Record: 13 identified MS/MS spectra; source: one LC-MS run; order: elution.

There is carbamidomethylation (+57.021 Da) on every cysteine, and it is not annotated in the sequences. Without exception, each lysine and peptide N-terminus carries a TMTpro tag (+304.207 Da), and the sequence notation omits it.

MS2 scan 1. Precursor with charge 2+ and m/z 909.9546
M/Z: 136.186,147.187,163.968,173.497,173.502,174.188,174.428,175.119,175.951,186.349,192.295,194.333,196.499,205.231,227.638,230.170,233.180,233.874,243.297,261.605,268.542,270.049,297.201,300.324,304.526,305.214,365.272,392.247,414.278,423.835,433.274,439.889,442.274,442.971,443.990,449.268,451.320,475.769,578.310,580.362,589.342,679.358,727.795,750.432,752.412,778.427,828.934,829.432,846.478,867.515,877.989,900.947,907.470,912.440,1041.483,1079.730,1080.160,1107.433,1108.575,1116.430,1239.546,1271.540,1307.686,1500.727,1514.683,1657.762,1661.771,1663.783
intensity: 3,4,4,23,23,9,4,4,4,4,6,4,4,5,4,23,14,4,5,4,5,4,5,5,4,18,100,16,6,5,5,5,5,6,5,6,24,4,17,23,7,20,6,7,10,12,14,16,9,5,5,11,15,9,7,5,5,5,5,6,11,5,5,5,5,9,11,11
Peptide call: SGETVECGDEK (0.99)
Protein: Lariat debranching enzyme (Dbr1, A6I2E0) | Residues whose order the peaks leave open: G8-D9
Peak labels: [(451.320, "y1"), (580.362, "y2"), (752.412, "y4"), (912.440, "y5"), (1041.483, "y6"), (392.247, "b1"), (449.268, "b2"), (578.310, "b3"), (679.358, "b4"), (778.427, "b5"), (907.470, "b6"), (1239.546, "b9"), (750.432, "a5"), (900.947, "precursor-H2O^2"), (305.214, "whole tag")]

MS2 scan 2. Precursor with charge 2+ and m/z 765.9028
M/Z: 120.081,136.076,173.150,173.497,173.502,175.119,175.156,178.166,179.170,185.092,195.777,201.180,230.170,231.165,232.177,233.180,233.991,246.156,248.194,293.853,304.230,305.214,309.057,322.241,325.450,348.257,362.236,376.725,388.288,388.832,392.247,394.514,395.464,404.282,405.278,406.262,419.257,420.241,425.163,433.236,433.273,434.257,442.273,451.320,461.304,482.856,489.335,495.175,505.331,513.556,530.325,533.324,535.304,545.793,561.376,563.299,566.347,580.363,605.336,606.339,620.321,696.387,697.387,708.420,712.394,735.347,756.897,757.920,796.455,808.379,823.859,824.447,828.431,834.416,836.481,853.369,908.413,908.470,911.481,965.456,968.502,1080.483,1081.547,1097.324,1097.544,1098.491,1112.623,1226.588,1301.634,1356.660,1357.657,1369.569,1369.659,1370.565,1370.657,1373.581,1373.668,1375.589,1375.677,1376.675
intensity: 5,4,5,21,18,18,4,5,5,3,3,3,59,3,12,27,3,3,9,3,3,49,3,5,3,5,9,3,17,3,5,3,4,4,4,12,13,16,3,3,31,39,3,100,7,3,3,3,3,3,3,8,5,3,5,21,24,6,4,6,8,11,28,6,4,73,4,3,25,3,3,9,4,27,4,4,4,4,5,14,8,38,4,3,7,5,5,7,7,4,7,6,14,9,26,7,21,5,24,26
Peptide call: EEGDVMDK (0.99)
Protein: Pumilio homolog 1 (Pum1, A6ISP6) | Residues whose order the peaks leave open: none
Peak labels: [(451.320, "y1"), (566.347, "y2"), (697.387, "y3"), (796.455, "y4"), (911.481, "y5"), (968.502, "y6"), (1097.544, "y7"), (434.257, "b1"), (563.299, "b2"), (620.321, "b3"), (735.347, "b4"), (834.416, "b5"), (965.456, "b6"), (1080.483, "b7"), (406.262, "a1"), (535.304, "a2"), (756.897, "precursor-H2O^2"), (305.214, "whole tag")]

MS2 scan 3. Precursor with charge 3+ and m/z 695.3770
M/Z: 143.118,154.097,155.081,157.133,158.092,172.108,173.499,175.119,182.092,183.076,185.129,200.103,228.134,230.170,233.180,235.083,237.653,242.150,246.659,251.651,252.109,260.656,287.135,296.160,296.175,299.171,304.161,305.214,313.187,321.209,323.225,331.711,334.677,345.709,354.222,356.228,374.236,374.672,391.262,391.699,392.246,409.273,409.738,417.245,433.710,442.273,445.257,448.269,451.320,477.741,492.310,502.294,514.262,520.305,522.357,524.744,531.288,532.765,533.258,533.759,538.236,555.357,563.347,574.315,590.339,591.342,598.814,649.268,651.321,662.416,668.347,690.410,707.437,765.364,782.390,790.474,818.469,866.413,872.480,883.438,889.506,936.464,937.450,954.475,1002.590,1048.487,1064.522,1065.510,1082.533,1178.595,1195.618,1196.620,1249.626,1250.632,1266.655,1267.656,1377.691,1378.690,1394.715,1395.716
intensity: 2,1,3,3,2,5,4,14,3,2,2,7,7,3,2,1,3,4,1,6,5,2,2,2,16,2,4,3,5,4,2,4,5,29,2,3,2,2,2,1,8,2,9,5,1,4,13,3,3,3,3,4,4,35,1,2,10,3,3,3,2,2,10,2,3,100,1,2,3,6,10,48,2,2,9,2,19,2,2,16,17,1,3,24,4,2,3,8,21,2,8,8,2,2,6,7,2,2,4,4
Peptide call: SQAVQALQATNHNLER (0.99)
Protein: Ubiquitin carboxyl-terminal hydrolase (Usp13, A0ABK0M4U5) | Residues whose order the peaks leave open: none
Peak labels: [(175.119, "y1"), (304.161, "y2"), (417.245, "y3"), (531.288, "y4"), (668.347, "y5"), (334.677, "y5^2"), (782.390, "y6"), (391.699, "y6^2"), (883.438, "y7"), (954.475, "y8"), (477.741, "y8^2"), (1082.533, "y9"), (1195.618, "y10"), (1266.655, "y11"), (1394.715, "y12"), (392.246, "b1"), (520.305, "b2"), (591.342, "b3"), (690.410, "b4"), (818.469, "b5"), (889.506, "b6"), (1002.590, "b7"), (158.092, "y1-NH3"), (287.135, "y2-NH3"), (514.262, "y4-NH3"), (651.321, "y5-NH3"), (765.364, "y6-NH3"), (866.413, "y7-NH3"), (433.710, "y7-NH3^2"), (936.464, "y8-H2O"), (937.450, "y8-NH3"), (1064.522, "y9-H2O"), (1065.510, "y9-NH3"), (532.765, "y9-H2O^2"), (533.258, "y9-NH3^2"), (1178.595, "y10-NH3"), (1249.626, "y11-NH3"), (1377.691, "y12-NH3"), (502.294, "b2-H2O"), (574.315, "b3-NH3"), (872.480, "b6-NH3"), (492.310, "a2"), (563.347, "a3"), (662.416, "a4"), (790.474, "a5"), (157.133, "internal AL-CO"), (172.108, "internal QA-CO"), (185.129, "internal AL"), (200.103, "internal QA"), (228.134, "internal VQ"), (242.150, "internal LQ"), (252.109, "internal NH"), (299.171, "internal QAV"), (313.187, "internal QAL"), (305.214, "whole tag"), (533.759, "y9-NH3^2 iso1"), (1196.620, "y10 iso1"), (1250.632, "y11-NH3 iso1"), (1267.656, "y11 iso1"), (1378.690, "y12-NH3 iso1"), (1395.716, "y12 iso1")]

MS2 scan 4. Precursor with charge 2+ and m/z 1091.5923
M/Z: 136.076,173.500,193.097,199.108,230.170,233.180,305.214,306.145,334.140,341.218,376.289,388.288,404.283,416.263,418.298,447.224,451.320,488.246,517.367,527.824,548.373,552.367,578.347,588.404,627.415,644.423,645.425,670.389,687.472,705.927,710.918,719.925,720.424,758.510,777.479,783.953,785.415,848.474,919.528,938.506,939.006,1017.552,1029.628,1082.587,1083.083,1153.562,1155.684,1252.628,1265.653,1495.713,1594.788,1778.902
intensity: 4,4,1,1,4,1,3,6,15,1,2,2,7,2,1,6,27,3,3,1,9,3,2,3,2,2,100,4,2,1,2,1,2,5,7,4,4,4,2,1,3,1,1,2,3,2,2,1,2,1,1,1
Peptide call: VIAVNEVGSSHPSLPSER (0.90)
Protein: Neurofascin (Nfasc, P97685) | Residues whose order the peaks leave open: N5-E6, G8-H11, P12-L14, P15-R18
Peak labels: [(488.246, "y4"), (785.415, "y7"), (1153.562, "y11"), (1252.628, "y12"), (1495.713, "y14"), (1594.788, "y15"), (1778.902, "y17"), (404.283, "b1"), (517.367, "b2"), (588.404, "b3"), (687.472, "b4"), (1029.628, "b7"), (376.289, "a1"), (1082.587, "precursor-H2O^2"), (1083.083, "precursor-NH3^2"), (305.214, "whole tag")]

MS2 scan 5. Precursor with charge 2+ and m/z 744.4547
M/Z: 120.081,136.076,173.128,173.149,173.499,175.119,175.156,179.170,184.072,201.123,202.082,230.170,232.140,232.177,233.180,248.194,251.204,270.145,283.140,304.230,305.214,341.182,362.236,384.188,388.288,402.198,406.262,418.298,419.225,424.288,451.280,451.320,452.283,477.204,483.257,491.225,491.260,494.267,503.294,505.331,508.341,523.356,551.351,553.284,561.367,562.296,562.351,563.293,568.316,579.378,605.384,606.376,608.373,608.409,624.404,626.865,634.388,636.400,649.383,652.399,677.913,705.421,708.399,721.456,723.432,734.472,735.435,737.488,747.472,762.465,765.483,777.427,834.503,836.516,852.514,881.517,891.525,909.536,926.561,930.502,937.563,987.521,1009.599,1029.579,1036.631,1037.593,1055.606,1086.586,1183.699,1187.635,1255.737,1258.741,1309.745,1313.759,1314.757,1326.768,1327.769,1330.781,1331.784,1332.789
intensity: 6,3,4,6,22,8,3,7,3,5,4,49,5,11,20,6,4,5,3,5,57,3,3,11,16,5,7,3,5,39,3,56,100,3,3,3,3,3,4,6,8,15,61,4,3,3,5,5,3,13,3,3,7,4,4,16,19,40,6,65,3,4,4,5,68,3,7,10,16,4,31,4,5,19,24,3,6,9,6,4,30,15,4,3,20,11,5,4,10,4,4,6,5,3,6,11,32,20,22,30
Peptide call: FVTISGQK (0.99)
Protein: Microtubule-actin cross-linking factor 1 (Macf1, D3ZHV2) | Residues whose order the peaks leave open: none
Peak labels: [(451.320, "y1"), (579.378, "y2"), (636.400, "y3"), (723.432, "y4"), (836.516, "y5"), (937.563, "y6"), (1036.631, "y7"), (452.283, "b1"), (551.351, "b2"), (652.399, "b3"), (765.483, "b4"), (852.514, "b5"), (909.536, "b6"), (1037.593, "b7"), (561.367, "y2-H2O"), (562.351, "y2-NH3"), (705.421, "y4-H2O"), (634.388, "b3-H2O"), (747.472, "b4-H2O"), (834.503, "b5-H2O"), (891.525, "b6-H2O"), (424.288, "a1"), (523.356, "a2"), (624.404, "a3"), (737.488, "a4"), (1009.599, "a7"), (173.128, "internal VT-CO"), (201.123, "internal VT"), (120.081, "imm F"), (305.214, "whole tag")]

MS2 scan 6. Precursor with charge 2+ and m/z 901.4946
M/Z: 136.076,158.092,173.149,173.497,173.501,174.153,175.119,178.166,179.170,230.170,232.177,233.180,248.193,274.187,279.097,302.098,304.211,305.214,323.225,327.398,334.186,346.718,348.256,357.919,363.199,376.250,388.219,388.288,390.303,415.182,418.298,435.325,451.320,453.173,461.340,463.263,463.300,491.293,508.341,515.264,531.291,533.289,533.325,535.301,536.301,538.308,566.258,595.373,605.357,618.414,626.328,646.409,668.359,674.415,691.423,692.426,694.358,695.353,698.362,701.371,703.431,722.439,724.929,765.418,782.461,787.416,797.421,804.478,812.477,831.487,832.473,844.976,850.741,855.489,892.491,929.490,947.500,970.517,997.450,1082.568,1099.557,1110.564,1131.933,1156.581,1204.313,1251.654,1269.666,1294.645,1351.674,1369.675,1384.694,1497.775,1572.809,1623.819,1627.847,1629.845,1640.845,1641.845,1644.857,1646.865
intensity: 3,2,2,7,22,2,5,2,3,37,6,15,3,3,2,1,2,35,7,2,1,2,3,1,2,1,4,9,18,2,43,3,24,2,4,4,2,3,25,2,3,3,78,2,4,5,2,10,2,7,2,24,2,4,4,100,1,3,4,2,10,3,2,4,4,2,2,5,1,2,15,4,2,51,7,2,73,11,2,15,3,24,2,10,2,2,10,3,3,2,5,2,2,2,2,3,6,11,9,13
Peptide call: LDLGEDYPSGK (0.99)
Residues whose order the peaks leave open: none
Peak labels: [(451.320, "y1"), (508.341, "y2"), (595.373, "y3"), (692.426, "y4"), (855.489, "y5"), (970.517, "y6"), (1099.557, "y7"), (1156.581, "y8"), (1269.666, "y9"), (1384.694, "y10"), (418.298, "b1"), (533.325, "b2"), (646.409, "b3"), (703.431, "b4"), (832.473, "b5"), (947.500, "b6"), (1110.564, "b7"), (1294.645, "b9"), (1351.674, "b10"), (674.415, "y4-H2O"), (1251.654, "y9-H2O"), (626.328, "y9-H2O^2"), (929.490, "b6-H2O"), (390.303, "a1"), (618.414, "a3"), (804.478, "a5"), (1082.568, "a7"), (892.491, "precursor-H2O^2"), (279.097, "internal DY"), (302.098, "internal GED"), (415.182, "internal DLGE"), (136.076, "imm Y"), (305.214, "whole tag")]

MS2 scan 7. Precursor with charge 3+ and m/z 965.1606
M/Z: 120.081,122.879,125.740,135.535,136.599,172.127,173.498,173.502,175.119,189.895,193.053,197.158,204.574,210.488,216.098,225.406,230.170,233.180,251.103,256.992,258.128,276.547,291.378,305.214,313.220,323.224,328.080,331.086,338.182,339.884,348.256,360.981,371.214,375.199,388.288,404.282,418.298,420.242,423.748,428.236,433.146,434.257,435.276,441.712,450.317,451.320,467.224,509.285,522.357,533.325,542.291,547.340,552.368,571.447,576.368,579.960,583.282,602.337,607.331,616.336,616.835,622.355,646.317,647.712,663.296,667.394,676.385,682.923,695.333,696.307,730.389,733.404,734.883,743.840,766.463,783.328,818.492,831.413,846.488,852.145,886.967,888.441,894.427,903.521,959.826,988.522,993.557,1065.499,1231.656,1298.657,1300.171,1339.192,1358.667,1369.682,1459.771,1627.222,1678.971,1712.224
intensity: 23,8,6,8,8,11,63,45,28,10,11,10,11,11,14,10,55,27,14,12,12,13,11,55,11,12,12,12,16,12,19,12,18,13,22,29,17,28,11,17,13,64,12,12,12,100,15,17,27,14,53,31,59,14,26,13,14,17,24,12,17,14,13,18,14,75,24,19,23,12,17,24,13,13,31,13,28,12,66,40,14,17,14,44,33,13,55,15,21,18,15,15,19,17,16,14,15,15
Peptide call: ELEGLFHTIDSDNTNHVDTK (0.99)
Protein: N-terminal EF-hand calcium-binding protein 2 (Necab2, F1LQY6) | Residues whose order the peaks leave open: H7-T8, I9-D10, S11-D12
Peak labels: [(451.320, "y1"), (552.368, "y2"), (667.394, "y3"), (766.463, "y4"), (903.521, "y5"), (509.285, "y6^2"), (616.835, "y8^2"), (434.257, "b1"), (547.340, "b2"), (676.385, "b3"), (733.404, "b4"), (846.488, "b5"), (993.557, "b6"), (1231.656, "b8"), (616.336, "b8^2"), (1459.771, "b10"), (730.389, "b10^2"), (831.413, "b12^2"), (888.441, "b13^2"), (607.331, "b8-H2O^2"), (818.492, "a5"), (467.224, "internal HTID"), (120.081, "imm F"), (305.214, "whole tag")]

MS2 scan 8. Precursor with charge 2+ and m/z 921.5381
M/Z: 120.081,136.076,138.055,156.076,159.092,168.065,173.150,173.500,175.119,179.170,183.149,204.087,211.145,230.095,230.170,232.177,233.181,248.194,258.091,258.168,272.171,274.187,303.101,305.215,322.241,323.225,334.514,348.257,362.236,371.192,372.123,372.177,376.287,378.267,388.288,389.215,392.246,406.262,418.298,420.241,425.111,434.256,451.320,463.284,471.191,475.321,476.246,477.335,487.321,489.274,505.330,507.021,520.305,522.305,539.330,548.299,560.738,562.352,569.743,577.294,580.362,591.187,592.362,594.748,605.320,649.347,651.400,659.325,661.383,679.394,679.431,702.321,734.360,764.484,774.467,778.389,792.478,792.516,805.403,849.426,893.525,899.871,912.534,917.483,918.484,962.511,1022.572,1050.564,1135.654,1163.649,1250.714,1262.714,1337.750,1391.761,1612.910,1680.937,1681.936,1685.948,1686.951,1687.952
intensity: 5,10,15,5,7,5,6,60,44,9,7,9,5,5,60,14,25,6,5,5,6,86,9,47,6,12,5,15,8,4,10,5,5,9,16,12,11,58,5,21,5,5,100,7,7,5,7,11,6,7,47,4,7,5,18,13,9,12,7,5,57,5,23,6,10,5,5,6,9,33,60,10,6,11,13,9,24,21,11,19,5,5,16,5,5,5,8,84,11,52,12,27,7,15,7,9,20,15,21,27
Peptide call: TVSSLEEIVEK (0.99)
Protein: Transmembrane protein 192 (Tmem192, Q5U1Y0) | Residues whose order the peaks leave open: none
Peak labels: [(451.320, "y1"), (580.362, "y2"), (679.431, "y3"), (792.516, "y4"), (1250.714, "y8"), (1337.750, "y9"), (406.262, "b1"), (505.330, "b2"), (592.362, "b3"), (679.394, "b4"), (792.478, "b5"), (1050.564, "b7"), (1163.649, "b8"), (1262.714, "b9"), (1391.761, "b10"), (562.352, "y2-H2O"), (487.321, "b2-H2O"), (661.383, "b4-H2O"), (774.467, "b5-H2O"), (378.267, "a1"), (477.335, "a2"), (651.400, "a4"), (764.484, "a5"), (1022.572, "a7"), (1135.654, "a8"), (912.534, "precursor-H2O^2"), (372.177, "internal LEE"), (305.215, "whole tag")]

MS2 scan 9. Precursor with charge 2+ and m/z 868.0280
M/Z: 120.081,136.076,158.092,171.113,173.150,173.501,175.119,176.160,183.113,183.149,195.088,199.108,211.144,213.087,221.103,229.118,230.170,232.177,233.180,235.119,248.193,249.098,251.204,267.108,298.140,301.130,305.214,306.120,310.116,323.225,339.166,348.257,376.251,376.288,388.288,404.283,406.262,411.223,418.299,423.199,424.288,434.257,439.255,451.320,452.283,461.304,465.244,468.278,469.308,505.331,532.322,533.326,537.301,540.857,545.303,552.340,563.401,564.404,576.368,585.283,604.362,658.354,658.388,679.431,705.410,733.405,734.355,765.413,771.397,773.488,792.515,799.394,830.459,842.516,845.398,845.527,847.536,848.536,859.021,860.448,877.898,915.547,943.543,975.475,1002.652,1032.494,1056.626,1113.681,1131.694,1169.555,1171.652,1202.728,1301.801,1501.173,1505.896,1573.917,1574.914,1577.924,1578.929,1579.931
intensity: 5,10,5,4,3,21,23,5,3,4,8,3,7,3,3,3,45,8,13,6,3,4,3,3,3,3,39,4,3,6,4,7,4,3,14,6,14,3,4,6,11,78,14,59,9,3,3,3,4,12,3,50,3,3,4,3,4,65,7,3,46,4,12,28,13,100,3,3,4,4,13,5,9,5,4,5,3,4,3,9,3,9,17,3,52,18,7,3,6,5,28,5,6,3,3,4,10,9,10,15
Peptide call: EVAEPLLDLK (0.99)
Residues whose order the peaks leave open: none
Peak labels: [(451.320, "y1"), (564.404, "y2"), (679.431, "y3"), (792.515, "y4"), (1002.652, "y6"), (1131.694, "y7"), (1202.728, "y8"), (1301.801, "y9"), (434.257, "b1"), (533.326, "b2"), (604.362, "b3"), (733.405, "b4"), (830.459, "b5"), (943.543, "b6"), (1056.626, "b7"), (1171.652, "b8"), (1113.681, "y7-H2O"), (406.262, "a1"), (505.331, "a2"), (576.368, "a3"), (705.410, "a4"), (915.547, "a6"), (859.021, "precursor-H2O^2"), (171.113, "internal VA"), (183.149, "internal PL-CO"), (211.144, "internal PL"), (229.118, "internal LD"), (298.140, "internal AEP"), (411.223, "internal AEPL"), (439.255, "internal PLLD"), (552.340, "internal PLLDL"), (305.214, "whole tag")]

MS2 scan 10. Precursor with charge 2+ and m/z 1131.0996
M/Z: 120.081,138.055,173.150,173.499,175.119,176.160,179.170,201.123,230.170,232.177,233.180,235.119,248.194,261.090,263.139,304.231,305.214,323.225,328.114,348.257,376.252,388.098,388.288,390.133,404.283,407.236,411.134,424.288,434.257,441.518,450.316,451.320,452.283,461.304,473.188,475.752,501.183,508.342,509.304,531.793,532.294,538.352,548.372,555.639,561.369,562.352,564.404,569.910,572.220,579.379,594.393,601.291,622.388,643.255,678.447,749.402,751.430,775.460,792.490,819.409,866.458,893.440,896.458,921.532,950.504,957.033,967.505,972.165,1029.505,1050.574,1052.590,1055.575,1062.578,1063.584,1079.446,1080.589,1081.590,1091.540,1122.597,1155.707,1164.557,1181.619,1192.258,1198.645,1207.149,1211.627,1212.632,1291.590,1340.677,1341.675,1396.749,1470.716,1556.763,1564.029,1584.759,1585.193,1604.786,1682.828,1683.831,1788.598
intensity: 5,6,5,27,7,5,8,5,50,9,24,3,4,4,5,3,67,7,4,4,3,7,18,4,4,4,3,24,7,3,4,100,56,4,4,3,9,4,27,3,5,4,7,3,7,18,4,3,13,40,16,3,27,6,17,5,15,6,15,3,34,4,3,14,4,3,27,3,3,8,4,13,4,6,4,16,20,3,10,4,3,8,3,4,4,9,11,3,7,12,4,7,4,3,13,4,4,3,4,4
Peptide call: FGIEDTLMEENVQK (0.99)
Protein: Secretagogin (Scgn, Q6R556) | Residues whose order the peaks leave open: none
Peak labels: [(451.320, "y1"), (579.379, "y2"), (678.447, "y3"), (792.490, "y4"), (921.532, "y5"), (1050.574, "y6"), (1181.619, "y7"), (452.283, "b1"), (509.304, "b2"), (622.388, "b3"), (751.430, "b4"), (866.458, "b5"), (967.505, "b6"), (1080.589, "b7"), (1211.627, "b8"), (1340.677, "b9"), (1682.828, "b12"), (561.369, "y2-H2O"), (562.352, "y2-NH3"), (775.460, "y4-NH3"), (896.458, "y13-H2O^2"), (1062.578, "b7-H2O"), (424.288, "a1"), (594.393, "a3"), (1052.590, "a7"), (1122.597, "precursor-NH3^2"), (261.090, "internal ME"), (390.133, "internal MEE"), (120.081, "imm F"), (305.214, "whole tag"), (1081.590, "b7 iso1"), (1212.632, "b8 iso1"), (1683.831, "b12 iso1")]

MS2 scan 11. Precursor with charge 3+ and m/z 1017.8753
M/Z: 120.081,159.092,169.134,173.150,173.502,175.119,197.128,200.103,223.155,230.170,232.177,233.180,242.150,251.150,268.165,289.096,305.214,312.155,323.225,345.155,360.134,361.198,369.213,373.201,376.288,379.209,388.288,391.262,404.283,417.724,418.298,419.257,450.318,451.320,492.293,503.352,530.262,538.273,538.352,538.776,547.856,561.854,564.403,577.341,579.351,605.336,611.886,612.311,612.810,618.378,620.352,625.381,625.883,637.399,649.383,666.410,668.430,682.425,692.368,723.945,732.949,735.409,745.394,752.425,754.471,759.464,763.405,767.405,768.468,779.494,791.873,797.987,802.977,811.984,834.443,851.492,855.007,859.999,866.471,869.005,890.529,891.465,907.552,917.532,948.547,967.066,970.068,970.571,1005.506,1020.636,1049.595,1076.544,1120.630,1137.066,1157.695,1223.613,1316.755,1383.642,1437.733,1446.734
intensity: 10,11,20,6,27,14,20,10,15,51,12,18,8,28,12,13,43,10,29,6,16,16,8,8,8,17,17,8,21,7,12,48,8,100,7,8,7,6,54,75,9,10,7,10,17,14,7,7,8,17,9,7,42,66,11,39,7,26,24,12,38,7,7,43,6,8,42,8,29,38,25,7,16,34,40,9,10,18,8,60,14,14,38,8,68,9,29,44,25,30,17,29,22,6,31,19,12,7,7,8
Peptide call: NWSAAGNAFCQAAQLHLQLQSK (0.99)
Protein: Alpha-soluble NSF attachment protein (Napa, P54921) | Residues whose order the peaks leave open: Q11-L15
Peak labels: [(451.320, "y1"), (538.352, "y2"), (666.410, "y3"), (779.494, "y4"), (907.552, "y5"), (1020.636, "y6"), (1157.695, "y7"), (579.351, "y7^2"), (419.257, "b1"), (605.336, "b2"), (692.368, "b3"), (763.405, "b4"), (834.443, "b5"), (891.465, "b6"), (1005.506, "b7"), (1076.544, "b8"), (1223.613, "b9"), (1383.642, "b10"), (1137.066, "b18^2"), (649.383, "y3-NH3"), (890.529, "y5-NH3"), (745.394, "b4-H2O"), (391.262, "a1"), (577.341, "a2"), (735.409, "a4"), (200.103, "internal AAG"), (345.155, "internal WSA"), (360.134, "internal CQA"), (379.209, "internal QLH"), (492.293, "internal QLHL"), (120.081, "imm F"), (159.092, "imm W"), (305.214, "whole tag")]

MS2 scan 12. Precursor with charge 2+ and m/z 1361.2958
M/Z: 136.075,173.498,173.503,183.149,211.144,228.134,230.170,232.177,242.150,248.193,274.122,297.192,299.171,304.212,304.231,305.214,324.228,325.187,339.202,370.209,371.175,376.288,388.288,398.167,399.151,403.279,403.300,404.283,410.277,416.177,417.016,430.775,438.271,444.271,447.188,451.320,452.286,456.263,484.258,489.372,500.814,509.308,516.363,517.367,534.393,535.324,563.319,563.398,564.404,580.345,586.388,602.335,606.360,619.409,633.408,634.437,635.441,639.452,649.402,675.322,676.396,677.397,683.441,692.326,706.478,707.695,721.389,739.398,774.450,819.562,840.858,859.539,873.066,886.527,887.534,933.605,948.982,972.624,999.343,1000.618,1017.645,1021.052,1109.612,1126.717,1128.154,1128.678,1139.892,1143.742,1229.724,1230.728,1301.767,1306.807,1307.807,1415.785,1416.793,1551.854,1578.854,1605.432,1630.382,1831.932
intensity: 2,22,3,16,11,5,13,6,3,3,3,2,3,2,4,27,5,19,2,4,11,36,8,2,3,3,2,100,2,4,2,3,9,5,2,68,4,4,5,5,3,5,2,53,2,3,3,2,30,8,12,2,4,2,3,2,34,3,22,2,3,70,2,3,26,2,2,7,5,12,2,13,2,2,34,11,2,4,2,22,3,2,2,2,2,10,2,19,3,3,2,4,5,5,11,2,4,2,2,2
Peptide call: VLCPIIQTADYPINLAAIK (0.99)
Residues whose order the peaks leave open: A9-D10, P12-I13
Peak labels: [(451.320, "y1"), (564.404, "y2"), (635.441, "y3"), (706.478, "y4"), (819.562, "y5"), (933.605, "y6"), (1143.742, "y8"), (1306.807, "y9"), (404.283, "b1"), (517.367, "b2"), (677.397, "b3"), (774.450, "b4"), (887.534, "b5"), (1000.618, "b6"), (1128.678, "b7"), (1229.724, "b8"), (1415.785, "b10"), (1578.854, "b11"), (1126.717, "y8-NH3"), (376.288, "a1"), (489.372, "a2"), (649.402, "a3"), (859.539, "a5"), (972.624, "a6"), (183.149, "internal PI-CO"), (211.144, "internal PI"), (228.134, "internal IN"), (242.150, "internal IQ"), (274.122, "internal LC"), (299.171, "internal NLA"), (324.228, "internal PII"), (325.187, "internal PIN"), (370.209, "internal NLAA"), (371.175, "internal LCP"), (416.177, "internal QTAD"), (438.271, "internal PINL"), (447.188, "internal ADYP"), (452.286, "internal PIIQ"), (484.258, "internal LCPI"), (509.308, "internal PINLA"), (580.345, "internal PINLAA"), (136.075, "imm Y"), (305.214, "whole tag"), (1230.728, "b8 iso1"), (1307.807, "y9 iso1")]

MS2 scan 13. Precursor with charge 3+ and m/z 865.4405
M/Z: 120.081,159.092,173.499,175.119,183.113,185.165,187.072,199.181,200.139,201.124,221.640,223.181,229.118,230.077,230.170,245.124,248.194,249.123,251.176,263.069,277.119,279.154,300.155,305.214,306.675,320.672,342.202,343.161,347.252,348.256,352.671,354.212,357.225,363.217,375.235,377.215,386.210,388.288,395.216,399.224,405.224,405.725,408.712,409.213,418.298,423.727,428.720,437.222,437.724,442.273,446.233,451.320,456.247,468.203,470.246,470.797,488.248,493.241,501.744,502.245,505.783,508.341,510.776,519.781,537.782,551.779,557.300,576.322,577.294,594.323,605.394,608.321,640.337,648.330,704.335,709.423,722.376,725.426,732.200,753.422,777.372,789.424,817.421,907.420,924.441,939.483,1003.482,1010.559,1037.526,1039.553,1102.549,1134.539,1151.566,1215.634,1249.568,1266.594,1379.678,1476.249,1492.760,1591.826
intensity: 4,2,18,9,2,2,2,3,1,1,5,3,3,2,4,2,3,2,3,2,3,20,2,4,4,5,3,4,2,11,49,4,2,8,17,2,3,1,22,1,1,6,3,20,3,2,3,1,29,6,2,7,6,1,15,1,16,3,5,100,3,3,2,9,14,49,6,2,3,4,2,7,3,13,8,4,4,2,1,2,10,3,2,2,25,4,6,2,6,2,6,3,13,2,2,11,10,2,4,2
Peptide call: HDM[Oxidation]IGEVILDNLFEASDLSR (0.99)
Protein: Synaptotagmin-6 (Syt6, Q62746) | Residues whose order the peaks leave open: S16-D17, L18-S19
Peak labels: [(175.119, "y1"), (375.235, "y3"), (577.294, "y5"), (648.330, "y6"), (777.372, "y7"), (924.441, "y8"), (1037.526, "y9"), (1151.566, "y10"), (1266.594, "y11"), (1379.678, "y12"), (1492.760, "y13"), (1591.826, "y14"), (442.273, "b1"), (221.640, "b1^2"), (557.300, "b2"), (279.154, "b2^2"), (704.335, "b3"), (352.671, "b3^2"), (817.421, "b4"), (409.213, "b4^2"), (437.724, "b5^2"), (1003.482, "b6"), (502.245, "b6^2"), (1102.549, "b7"), (551.779, "b7^2"), (1215.634, "b8"), (608.321, "b8^2"), (722.376, "b10^2"), (245.124, "y2-NH3"), (357.225, "y3-H2O"), (907.420, "y8-NH3"), (1134.539, "y10-NH3"), (1249.568, "y11-NH3"), (640.337, "b3-CH4SO"), (753.422, "b4-CH4SO"), (428.720, "b5-H2O^2"), (939.483, "b6-CH4SO"), (493.241, "b6-H2O^2"), (789.424, "a4"), (183.113, "internal LS-H2O"), (187.072, "internal GE"), (201.124, "internal LS"), (229.118, "internal EV"), (230.077, "internal DN"), (249.123, "internal FE-CO"), (263.069, "internal DM[Oxidation]"), (277.119, "internal FE"), (300.155, "internal IGE"), (342.202, "internal EVI"), (343.161, "internal LDN"), (399.224, "internal IGEV"), (456.247, "internal ILDN"), (120.081, "imm F"), (305.214, "whole tag")]

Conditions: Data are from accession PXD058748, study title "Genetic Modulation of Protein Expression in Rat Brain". organism=Rattus norvegicus. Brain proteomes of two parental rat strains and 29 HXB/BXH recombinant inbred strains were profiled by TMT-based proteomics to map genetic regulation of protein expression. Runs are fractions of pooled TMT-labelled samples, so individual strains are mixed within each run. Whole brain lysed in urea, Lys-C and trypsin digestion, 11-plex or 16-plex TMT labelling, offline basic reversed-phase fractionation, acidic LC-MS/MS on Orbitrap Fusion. Sample conditions: material: whole brain. Proteins were cut into peptides with trypsin. The peptide ions were fragmented by HCD; the mass spectrometer was Orbitrap Fusion.